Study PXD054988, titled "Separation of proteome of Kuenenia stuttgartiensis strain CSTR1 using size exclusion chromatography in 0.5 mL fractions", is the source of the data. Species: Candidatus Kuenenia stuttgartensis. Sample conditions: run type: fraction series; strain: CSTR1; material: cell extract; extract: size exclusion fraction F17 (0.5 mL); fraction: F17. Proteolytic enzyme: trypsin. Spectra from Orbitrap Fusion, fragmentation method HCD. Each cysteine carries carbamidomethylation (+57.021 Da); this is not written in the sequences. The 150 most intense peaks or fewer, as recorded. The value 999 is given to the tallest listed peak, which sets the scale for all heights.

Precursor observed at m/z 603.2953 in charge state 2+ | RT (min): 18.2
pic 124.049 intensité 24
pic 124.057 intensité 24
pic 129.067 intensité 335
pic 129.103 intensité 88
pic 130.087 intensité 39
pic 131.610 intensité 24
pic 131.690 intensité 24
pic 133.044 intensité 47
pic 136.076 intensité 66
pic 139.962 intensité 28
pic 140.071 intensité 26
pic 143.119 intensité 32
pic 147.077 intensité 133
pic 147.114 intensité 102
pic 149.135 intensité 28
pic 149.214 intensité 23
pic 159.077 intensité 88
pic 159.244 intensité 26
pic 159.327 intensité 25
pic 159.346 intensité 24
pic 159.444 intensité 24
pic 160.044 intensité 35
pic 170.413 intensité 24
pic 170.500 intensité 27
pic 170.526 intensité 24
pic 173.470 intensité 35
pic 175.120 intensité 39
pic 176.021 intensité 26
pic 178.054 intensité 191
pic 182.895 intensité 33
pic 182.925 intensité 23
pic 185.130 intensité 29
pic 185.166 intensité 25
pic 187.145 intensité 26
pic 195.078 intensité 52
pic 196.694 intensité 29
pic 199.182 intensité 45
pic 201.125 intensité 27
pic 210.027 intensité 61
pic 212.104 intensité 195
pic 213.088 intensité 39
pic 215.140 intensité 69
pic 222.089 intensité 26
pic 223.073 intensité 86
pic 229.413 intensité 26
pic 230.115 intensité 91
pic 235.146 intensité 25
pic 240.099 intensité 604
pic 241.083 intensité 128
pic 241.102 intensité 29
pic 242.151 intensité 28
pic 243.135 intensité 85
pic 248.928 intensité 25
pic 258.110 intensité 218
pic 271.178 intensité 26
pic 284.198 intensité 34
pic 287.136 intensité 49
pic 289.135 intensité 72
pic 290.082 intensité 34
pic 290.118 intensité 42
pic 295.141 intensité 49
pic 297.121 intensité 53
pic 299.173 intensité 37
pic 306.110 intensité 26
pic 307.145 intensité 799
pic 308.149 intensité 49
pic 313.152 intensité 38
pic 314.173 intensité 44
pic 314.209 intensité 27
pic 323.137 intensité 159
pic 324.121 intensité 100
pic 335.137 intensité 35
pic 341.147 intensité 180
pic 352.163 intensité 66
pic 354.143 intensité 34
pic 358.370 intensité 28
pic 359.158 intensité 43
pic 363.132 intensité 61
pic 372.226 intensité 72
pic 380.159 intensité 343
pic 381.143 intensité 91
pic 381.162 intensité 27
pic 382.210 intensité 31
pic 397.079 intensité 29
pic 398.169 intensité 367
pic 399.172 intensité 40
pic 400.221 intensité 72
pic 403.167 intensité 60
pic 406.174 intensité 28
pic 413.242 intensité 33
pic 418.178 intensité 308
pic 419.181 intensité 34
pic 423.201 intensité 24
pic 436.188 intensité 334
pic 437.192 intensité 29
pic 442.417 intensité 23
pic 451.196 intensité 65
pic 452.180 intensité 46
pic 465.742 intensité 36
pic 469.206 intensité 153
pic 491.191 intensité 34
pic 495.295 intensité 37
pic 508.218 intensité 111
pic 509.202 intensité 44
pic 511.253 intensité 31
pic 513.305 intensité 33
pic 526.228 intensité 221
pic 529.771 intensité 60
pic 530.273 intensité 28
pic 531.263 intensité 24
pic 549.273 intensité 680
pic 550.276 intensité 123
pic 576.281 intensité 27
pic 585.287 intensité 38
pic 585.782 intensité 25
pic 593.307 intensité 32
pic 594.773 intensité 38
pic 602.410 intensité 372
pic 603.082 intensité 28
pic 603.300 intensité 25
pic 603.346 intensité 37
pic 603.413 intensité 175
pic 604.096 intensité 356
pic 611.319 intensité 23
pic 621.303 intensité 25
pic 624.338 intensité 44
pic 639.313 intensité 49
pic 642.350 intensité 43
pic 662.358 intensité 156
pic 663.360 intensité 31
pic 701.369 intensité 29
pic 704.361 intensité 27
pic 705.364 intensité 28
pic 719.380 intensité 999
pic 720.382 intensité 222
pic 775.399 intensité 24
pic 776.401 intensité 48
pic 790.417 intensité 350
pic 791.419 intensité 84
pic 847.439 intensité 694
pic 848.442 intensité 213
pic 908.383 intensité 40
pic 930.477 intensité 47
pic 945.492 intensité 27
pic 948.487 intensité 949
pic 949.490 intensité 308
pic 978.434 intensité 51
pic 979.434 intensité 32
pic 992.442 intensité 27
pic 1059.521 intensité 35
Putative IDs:
  EQTGAGILECK [confident]
Calculated monoisotopic mass: 1204.5758 Da
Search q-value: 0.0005
Source protein: Elongation factor Ts (tsf, Q1Q2J4)
Species: Kuenenia stuttgartiensis
Measured neutral mass: 1204.576 Da
Residues the ladder does not order: E1-Q2
What each peak is: 719.380 y6+, 948.487 y9+, 307.145 y2+, 847.439 y8+, 549.273 y4+, 240.099 b2-H2O+, 398.169 b4-H2O+, 790.417 y7+, 129.067 internal-GA, 436.188 y3+, 418.178 y3-H2O+, 949.490 y9+ isotope, 720.382 y6+ isotope, 526.228 b6-H2O+, 258.110 b2+, 848.442 y8+ isotope, 341.147 b3-H2O+, 662.358 y5+, 469.206 b5-H2O+, 241.083 b2-NH3+, 550.276 y4+ isotope, 147.114 y1+, 230.115 a2+, 129.103 y1-H2O+, 159.077 internal-TG, 243.135 internal-LE, 791.419 y7+ isotope, 289.135 y2-H2O+, 215.140 internal-LE-CO, 403.167 internal-LEC, 529.771 y10-H2O++, 287.136 internal-QTG, 308.149 y2+ isotope, 639.313 b7-H2O+, 133.044 imm. C(cam), 930.477 y9-H2O+, 359.158 b3+, 290.118 y2-NH3+, 399.172 b4-H2O+ isotope, 130.087 y1-NH3+, 299.173 internal-GAGI, 465.742 y9-H2O++, 1059.521 y10-NH3+, 290.082 internal-EC, 284.198 internal-GIL, 419.181 y3-H2O+ isotope, 413.242 internal-GILE, 663.360 y5+ isotope, 437.192 y3+ isotope, 241.102 b2-H2O+ isotope, 701.369 y6-H2O+, 530.273 y10-H2O++ isotope, 242.151 internal-AGI, 603.300 p++, 531.263 y4-H2O+